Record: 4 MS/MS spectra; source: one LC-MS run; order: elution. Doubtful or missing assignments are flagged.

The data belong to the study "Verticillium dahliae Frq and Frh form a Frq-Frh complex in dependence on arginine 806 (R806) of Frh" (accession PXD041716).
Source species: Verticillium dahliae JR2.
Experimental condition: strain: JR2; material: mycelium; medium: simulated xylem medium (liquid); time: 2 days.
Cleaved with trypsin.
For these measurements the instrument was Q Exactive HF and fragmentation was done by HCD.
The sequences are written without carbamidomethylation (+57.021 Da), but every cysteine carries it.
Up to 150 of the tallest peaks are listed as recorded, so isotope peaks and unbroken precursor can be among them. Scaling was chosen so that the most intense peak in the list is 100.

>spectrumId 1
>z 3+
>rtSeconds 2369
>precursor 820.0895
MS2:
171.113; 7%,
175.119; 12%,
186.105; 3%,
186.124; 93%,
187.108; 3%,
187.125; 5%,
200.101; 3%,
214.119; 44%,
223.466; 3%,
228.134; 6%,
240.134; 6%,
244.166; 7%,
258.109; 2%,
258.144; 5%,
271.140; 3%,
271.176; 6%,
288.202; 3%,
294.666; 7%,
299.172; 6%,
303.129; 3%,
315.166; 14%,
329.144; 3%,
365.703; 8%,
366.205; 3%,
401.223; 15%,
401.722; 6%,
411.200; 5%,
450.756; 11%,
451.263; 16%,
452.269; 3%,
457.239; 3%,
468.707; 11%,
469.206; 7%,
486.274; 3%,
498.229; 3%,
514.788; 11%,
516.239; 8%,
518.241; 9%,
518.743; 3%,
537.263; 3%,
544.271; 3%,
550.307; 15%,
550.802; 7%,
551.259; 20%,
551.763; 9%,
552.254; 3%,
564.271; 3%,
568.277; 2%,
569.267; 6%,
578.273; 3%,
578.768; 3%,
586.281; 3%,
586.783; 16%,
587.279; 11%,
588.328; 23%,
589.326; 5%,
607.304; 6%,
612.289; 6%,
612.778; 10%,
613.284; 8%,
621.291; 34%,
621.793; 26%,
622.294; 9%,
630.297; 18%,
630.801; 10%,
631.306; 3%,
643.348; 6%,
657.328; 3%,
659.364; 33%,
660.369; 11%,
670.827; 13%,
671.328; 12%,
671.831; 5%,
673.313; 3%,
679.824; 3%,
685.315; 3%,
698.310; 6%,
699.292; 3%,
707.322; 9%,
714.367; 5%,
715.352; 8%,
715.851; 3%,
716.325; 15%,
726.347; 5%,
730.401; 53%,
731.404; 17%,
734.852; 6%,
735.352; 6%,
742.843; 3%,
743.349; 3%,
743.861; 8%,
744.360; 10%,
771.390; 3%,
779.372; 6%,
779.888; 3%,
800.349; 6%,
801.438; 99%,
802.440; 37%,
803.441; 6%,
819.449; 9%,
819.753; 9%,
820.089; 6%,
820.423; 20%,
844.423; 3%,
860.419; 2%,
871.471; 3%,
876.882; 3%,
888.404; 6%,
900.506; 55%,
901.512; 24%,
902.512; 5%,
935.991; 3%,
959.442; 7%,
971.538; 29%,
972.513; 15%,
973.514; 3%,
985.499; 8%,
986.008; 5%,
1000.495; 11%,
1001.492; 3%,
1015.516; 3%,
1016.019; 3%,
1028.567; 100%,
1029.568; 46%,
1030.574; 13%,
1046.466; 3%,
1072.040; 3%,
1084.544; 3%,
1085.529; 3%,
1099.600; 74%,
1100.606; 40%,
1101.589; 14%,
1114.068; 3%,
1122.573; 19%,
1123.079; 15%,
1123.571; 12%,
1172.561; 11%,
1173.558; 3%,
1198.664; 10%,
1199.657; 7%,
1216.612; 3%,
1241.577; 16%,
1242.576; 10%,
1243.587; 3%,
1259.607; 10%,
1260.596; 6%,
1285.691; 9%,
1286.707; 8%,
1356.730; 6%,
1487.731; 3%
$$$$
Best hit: unidentified

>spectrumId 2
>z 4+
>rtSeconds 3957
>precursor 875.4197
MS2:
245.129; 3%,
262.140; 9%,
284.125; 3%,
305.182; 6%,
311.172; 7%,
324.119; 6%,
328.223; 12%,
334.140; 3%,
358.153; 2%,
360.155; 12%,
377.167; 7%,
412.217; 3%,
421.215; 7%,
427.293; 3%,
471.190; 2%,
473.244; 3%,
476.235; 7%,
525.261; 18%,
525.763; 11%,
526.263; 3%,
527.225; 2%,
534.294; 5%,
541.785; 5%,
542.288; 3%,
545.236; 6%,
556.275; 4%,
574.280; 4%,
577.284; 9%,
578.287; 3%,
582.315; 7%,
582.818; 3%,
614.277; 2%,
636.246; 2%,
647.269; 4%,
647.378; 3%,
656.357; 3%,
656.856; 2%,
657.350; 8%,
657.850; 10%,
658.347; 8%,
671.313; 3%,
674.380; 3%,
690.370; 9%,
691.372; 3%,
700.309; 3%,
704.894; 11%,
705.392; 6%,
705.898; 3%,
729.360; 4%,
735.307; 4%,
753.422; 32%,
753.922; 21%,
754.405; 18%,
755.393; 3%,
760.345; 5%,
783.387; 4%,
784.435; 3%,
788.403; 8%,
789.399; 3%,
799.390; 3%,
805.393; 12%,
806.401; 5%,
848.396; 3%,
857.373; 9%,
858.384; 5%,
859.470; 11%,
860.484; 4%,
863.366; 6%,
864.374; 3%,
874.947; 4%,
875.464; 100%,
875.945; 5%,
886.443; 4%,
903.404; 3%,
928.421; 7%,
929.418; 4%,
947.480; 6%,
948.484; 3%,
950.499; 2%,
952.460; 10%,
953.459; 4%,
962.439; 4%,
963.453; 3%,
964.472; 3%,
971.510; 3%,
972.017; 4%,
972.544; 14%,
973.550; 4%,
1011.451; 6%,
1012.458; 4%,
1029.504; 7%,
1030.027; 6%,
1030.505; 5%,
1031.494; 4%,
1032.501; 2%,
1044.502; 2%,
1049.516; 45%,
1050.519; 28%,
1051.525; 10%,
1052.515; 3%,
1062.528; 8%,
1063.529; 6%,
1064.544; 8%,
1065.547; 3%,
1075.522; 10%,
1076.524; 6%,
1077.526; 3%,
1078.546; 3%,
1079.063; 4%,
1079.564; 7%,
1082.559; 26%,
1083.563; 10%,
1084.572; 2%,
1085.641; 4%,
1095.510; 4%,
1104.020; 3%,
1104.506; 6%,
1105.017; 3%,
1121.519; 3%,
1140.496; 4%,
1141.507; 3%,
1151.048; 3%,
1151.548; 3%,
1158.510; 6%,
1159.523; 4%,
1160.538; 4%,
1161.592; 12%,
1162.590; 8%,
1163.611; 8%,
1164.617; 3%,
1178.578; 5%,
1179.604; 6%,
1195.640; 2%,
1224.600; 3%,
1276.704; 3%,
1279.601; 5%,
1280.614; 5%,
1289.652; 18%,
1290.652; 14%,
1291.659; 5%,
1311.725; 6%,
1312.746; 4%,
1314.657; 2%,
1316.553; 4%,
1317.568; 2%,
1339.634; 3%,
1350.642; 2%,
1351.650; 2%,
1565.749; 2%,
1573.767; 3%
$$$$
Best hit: TILVYGHYDVQPADKSDGWATEPFDLTVDDK via the M+3 peak (98%)
Mods: none; Species: Verticillium dahliae; Residues whose order the peaks leave open: T1-L3, Y5-G6, Y8-D9, P12-W19, T21-E22, D30-K31
Peaks accounted for:
mz,ion
262.140,y2
284.125,int PAD
328.223,b3
358.153,int YGH
360.155,int PFD
377.167,y3
412.217,int PADK
427.293,b4
476.235,y4
525.261,y9^2
525.763,y9^2+i
526.263,y9^2+2i
577.284,y5
578.287,y5+i
614.277,int PADKSD
647.378,b6
690.370,y6
691.372,y6+i
760.345,y13-NH3^2
784.435,b7
805.393,y7
806.401,y7+i
952.460,y8
953.459,y8+i
1011.451,y18-NH3^2
1031.494,y9-H2O
1032.501,y9-H2O+i
1044.502,b9-H2O
1049.516,y9
1050.519,y9+i
1051.525,y9+2i
1062.528,b9
1063.529,b9+i
1095.510,y20-NH3^2
1104.020,y20^2
1151.048,b21-NH3^2
1151.548,b21-NH3^2+i
1161.592,b10
1162.590,b10+i
1279.601,y11
1280.614,y11+i
1289.652,b11
1290.652,b11+i
1291.659,b11+2i
1350.642,y12
1351.650,y12+i

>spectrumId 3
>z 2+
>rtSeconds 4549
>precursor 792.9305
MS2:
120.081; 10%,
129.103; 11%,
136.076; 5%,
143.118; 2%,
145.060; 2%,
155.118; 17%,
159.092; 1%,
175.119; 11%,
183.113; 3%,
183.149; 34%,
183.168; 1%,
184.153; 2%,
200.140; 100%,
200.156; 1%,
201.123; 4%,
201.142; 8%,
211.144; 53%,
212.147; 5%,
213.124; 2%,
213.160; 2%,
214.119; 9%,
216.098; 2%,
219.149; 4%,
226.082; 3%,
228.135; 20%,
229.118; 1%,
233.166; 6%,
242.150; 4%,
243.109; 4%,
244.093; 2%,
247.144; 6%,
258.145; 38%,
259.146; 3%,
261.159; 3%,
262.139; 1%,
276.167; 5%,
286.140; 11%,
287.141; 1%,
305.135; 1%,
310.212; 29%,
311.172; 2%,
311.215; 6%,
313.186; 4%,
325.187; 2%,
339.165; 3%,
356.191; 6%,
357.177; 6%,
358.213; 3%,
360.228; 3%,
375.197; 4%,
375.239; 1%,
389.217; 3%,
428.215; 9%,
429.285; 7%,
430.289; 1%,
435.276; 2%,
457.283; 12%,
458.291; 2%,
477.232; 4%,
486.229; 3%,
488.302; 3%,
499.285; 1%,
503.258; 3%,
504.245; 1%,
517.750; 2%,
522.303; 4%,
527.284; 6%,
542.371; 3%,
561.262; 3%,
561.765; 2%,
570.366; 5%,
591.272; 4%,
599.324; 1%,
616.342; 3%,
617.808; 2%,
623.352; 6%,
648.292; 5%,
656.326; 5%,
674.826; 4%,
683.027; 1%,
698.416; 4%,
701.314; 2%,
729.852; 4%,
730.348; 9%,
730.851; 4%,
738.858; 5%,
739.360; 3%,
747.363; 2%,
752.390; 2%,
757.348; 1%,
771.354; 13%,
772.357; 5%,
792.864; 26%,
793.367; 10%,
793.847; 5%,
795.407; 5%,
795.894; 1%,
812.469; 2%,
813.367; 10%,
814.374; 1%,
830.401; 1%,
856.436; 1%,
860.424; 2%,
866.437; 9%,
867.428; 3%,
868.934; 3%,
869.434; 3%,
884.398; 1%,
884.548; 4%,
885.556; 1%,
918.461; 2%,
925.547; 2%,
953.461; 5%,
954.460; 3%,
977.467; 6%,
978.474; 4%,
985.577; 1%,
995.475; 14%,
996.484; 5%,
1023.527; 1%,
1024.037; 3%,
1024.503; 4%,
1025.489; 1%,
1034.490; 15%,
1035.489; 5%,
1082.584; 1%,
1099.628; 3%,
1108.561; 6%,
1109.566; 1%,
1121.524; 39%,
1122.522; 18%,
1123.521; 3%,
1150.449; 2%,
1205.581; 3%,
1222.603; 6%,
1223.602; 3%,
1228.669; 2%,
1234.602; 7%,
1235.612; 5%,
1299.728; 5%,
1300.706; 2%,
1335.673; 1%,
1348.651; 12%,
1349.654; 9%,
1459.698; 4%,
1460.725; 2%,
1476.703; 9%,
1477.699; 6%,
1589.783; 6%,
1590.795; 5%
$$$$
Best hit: unidentified

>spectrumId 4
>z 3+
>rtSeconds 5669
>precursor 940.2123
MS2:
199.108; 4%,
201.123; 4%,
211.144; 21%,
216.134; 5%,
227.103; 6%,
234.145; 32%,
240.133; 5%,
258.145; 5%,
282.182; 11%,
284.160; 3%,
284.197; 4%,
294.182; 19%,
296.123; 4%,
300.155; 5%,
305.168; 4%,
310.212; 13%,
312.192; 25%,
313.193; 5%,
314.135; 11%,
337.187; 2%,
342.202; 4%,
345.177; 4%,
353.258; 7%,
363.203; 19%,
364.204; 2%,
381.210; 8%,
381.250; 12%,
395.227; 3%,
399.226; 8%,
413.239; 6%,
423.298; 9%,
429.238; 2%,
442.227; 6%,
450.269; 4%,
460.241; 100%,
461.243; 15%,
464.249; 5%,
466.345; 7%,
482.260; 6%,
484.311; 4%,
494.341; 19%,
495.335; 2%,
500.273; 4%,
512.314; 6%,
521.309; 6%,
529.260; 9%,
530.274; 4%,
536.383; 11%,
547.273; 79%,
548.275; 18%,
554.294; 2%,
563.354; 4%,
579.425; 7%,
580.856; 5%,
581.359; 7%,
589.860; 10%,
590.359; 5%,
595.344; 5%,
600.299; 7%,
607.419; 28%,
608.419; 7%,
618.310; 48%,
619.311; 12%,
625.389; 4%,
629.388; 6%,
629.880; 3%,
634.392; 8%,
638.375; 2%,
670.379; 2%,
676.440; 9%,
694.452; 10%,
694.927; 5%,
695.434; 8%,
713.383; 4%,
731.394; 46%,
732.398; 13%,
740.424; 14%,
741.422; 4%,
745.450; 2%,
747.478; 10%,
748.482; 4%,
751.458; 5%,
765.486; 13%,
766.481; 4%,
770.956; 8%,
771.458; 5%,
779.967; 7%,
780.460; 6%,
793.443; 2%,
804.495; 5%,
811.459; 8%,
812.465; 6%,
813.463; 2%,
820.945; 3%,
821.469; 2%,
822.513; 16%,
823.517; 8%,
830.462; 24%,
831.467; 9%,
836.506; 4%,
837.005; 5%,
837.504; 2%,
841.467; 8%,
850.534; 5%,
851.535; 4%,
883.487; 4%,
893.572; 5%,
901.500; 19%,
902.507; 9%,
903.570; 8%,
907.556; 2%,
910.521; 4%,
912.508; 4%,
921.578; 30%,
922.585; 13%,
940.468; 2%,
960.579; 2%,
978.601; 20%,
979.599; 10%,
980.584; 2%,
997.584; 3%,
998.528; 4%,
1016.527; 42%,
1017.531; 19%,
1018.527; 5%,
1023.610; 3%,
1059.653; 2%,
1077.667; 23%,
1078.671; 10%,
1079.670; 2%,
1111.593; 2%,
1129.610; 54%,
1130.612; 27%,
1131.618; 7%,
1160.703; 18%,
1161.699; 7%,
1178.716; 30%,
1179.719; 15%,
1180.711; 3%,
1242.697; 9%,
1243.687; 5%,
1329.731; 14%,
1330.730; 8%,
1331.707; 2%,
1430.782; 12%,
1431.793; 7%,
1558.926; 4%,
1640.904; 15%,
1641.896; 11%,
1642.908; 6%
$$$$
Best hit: APLVLLSAGVGVTPLTSILDAVLASPESK (99%)
Mods: none; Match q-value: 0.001; Residues whose order the peaks leave open: A1-L3, P14-L15, P26-E27, S28-K29
Peaks accounted for:
mz,ion
199.108,int TP
201.123,int LS
211.144,int PL
216.134,y2-H2O
227.103,int PE
234.145,y2
240.133,int GVT-H2O
258.145,int GVT
282.182,b3
284.197,int AVL
294.182,int TPL-H2O
296.123,int SPE-H2O
300.155,int LDA
310.212,int PLV
312.192,int TPL
313.193,int TPL+i
314.135,int SPE
342.202,int ILD
345.177,y3-H2O
353.258,a4
381.250,b4
399.226,int PLTS
413.239,int TPLT
423.298,int PLVL
429.238,int SILD
442.227,y4-H2O
460.241,y4
461.243,y4+i
529.260,y5-H2O
536.383,int PLVLL
547.273,y5
548.275,y5+i
579.425,a6
600.299,y6-H2O
607.419,b6
608.419,b6+i
618.310,y6
619.311,y6+i
625.389,int PLTSIL
676.440,b7-H2O
694.452,b7
713.383,y7-H2O
731.394,y7
732.398,y7+i
747.478,b8-H2O
748.482,b8-H2O+i
765.486,b8
804.495,b9-H2O
822.513,b9
823.517,b9+i
830.462,y8
831.467,y8+i
883.487,y9-H2O
901.500,y9
902.507,y9+i
903.570,b10-H2O
912.508,y18-NH3^2
921.578,b10
922.585,b10+i
978.601,b11
979.599,b11+i
1016.527,y10
1017.531,y10+i
1018.527,y10+2i
1059.653,b12-H2O
1077.667,b12
1078.671,b12+i
1079.670,b12+2i
1111.593,y11-H2O
1129.610,y11
1130.612,y11+i
1131.618,y11+2i
1160.703,b13-H2O
1161.699,b13-H2O+i
1178.716,b13
1179.719,b13+i
1180.711,b13+2i
1242.697,y12
1329.731,y13
1330.730,y13+i
1430.782,y14
1431.793,y14+i
1558.926,b17-H2O
1640.904,y16
1641.896,y16+i
1642.908,y16+2i